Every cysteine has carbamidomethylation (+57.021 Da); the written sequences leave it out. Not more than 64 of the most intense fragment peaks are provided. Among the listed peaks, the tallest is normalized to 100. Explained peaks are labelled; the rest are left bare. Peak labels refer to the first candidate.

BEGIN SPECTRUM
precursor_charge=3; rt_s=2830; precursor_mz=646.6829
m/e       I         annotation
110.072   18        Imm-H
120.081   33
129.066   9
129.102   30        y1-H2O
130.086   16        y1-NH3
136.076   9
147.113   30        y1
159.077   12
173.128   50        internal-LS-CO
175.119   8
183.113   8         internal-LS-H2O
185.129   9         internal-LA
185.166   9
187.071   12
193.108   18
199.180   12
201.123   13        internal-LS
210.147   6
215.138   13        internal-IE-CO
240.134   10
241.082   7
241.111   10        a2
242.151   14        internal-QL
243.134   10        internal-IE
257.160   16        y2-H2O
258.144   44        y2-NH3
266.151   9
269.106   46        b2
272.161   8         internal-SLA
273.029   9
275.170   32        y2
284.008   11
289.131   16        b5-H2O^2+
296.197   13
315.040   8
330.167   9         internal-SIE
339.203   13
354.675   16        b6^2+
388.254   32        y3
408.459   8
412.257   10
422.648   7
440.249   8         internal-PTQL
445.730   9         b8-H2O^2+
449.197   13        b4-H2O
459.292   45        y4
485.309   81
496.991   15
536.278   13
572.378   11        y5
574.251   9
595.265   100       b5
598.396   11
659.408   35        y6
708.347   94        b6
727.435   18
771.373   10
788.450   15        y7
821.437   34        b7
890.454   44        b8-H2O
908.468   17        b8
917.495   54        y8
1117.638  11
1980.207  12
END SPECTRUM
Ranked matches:
#1 HMPTQLLSIEESLALQK [very high, 99%]
Calculated monoisotopic mass: 1937.0292 Da; Cleavages seen: 13 of 16; Organism: Homo sapiens

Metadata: The sample was taken from Homo sapiens. Method used for fragmentation: HCD.